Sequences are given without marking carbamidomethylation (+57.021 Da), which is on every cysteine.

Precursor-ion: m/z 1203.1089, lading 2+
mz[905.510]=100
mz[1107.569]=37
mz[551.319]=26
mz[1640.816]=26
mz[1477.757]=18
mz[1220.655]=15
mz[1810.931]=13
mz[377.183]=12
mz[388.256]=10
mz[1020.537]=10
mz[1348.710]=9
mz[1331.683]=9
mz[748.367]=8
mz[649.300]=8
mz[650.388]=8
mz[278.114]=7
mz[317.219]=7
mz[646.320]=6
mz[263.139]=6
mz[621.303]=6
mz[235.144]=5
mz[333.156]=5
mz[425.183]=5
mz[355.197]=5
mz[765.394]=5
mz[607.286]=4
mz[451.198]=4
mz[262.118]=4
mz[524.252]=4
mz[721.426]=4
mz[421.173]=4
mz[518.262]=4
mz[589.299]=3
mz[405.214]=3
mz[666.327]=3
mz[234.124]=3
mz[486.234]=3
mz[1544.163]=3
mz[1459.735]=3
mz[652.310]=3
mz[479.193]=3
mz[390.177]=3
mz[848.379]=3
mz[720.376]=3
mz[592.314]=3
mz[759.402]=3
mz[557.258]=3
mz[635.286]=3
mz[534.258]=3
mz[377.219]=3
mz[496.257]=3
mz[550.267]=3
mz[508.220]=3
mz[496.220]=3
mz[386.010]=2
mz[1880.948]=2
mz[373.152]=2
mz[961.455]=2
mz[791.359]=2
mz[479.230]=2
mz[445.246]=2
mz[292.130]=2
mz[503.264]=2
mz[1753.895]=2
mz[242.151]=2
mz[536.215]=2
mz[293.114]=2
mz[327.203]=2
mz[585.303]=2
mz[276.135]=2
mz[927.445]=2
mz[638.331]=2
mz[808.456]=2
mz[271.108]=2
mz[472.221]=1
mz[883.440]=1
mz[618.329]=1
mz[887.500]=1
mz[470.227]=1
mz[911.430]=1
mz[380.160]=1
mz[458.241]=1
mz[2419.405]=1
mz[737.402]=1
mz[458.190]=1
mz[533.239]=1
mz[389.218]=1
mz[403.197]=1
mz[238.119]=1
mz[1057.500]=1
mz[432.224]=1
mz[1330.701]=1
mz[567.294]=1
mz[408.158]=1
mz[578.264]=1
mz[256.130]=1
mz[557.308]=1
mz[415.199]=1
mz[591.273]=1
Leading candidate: VYNFAGLYEQISDPSAVYAGIK
Confidence: very high
Other possibilities: none in contention
Modifications: none
Error: +3.4 ppm
Share of listed intensity explained: 79%
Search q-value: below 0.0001
Protein match: Transcription elongation factor GreA (greA, A0A0B7GV08)
Location: 527-548
Order not fixed by the main ion series: V1-Y2, G20-K22
Ion assignments:
234.124	internal NF-CO
235.144	a2+
238.119	internal PSA-H2O
242.151	internal QI
256.130	internal PSA
262.118	internal NF
263.139	b2+
276.135	internal FAG
278.114	internal YN
292.130	internal YAG
293.114	internal YE
317.219	y3+
333.156	internal NFA
355.197	internal PSAV
377.183	b3+
388.256	y4+
389.218	internal FAGL
390.177	internal NFAG
405.214	internal AGLY
421.173	internal YEQ
425.183	internal YNF
496.220	internal YNFA
496.257	a4+
518.262	internal PSAVY
524.252	b4+
534.258	internal LYEQ
551.319	y5+
578.264	b5-NH3+
589.299	internal PSAVYA
635.286	b6-NH3+
650.388	y6+
652.310	b6+
721.426	y7+
737.402	a7+
748.367	b7-NH3+
765.394	b7+
808.456	y8+
887.500	y9-H2O+
905.510	y9+
911.430	b8-NH3+
1020.537	y10+
1057.500	b9+
1107.569	y11+
1220.655	y12+
1330.701	y13-H2O+
1331.683	y13-NH3+
1348.710	y13+
1459.735	y14-H2O+
1477.757	y14+
1640.816	y15+
1753.895	y16+
1810.931	y17+

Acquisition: Enzyme: trypsin. The mass spectrometer was Q Exactive.